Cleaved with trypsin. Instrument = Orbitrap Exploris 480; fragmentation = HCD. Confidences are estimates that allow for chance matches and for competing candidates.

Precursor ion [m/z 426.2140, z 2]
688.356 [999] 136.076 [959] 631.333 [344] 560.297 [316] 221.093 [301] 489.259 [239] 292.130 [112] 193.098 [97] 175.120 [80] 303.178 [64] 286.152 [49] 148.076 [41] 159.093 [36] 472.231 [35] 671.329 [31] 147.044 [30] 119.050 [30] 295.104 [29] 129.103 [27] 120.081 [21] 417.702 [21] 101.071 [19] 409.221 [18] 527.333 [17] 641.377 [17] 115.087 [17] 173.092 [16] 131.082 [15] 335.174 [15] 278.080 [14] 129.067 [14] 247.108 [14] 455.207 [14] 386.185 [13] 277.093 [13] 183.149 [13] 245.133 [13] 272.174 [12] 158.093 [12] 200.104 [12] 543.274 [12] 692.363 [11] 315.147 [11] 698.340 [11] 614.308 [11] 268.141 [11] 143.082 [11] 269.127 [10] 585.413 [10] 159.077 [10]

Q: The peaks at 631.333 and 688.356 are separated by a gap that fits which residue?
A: The step is 57.023; glycine (G) has residue mass 57.021 and matches it.

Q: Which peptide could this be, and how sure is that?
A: YGAAWQR
Confidence: 99%

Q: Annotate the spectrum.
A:
- 101.071: immonium Q
- 115.087: int. AA-CO
- 129.067: int. GA
- 136.076: immonium Y
- 143.082: int. AA
- 158.093: y1-NH3+
- 159.093: immonium W
- 175.120: y1+
- 193.098: a2+
- 200.104: int. GAA
- 221.093: b2+
- 286.152: y2-NH3+
- 292.130: b3+
- 303.178: y2+
- 315.147: int. WQ
- 386.185: int. AWQ
- 417.702: precursor-NH3++
- 472.231: y3-NH3+
- 489.259: y3+
- 543.274: y4-NH3+
- 560.297: y4+
- 614.308: y5-NH3+
- 631.333: y5+
- 671.329: y6-NH3+
- 688.356: y6+

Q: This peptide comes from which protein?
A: Outer membrane protein assembly factor BamD (bamD, Q72B03, Nitratidesulfovibrio vulgaris), residues 202 to 208.

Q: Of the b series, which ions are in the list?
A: b2 and b3.